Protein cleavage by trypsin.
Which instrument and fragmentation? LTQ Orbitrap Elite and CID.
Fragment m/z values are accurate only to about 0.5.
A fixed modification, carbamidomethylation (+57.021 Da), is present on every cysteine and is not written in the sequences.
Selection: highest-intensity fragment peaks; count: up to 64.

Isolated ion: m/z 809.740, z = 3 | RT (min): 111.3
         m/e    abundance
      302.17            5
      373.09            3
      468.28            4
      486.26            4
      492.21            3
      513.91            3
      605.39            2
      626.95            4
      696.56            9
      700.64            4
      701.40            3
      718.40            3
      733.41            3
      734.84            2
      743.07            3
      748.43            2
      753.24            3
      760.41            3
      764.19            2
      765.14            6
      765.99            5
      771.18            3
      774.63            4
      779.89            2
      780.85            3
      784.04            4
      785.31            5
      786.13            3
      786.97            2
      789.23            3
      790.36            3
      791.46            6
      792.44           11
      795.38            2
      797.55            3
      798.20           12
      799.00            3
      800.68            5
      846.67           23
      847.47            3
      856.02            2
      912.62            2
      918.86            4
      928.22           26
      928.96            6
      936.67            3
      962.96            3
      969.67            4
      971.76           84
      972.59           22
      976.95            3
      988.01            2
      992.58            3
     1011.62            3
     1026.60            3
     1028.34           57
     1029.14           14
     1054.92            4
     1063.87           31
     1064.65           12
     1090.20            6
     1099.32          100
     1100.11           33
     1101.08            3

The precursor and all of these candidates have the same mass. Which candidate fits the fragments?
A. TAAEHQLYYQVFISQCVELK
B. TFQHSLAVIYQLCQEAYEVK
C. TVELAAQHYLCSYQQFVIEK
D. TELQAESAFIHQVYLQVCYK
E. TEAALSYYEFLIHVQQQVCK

Answer: E (TEAALSYYEFLIHVQQQVCK).

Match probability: 99%
Interpreted peaks: b3 at 302.17 | b4 at 373.09 | b5-H2O at 468.28 | b5 at 486.26 | y10^2 at 626.95 | y13^2 at 846.67 | y14^2 at 928.22 | y15^2 at 971.76 | y8 at 1026.60 | y16^2 or b9 at 1028.34 | y17^2 at 1063.87 | y18^2 at 1099.32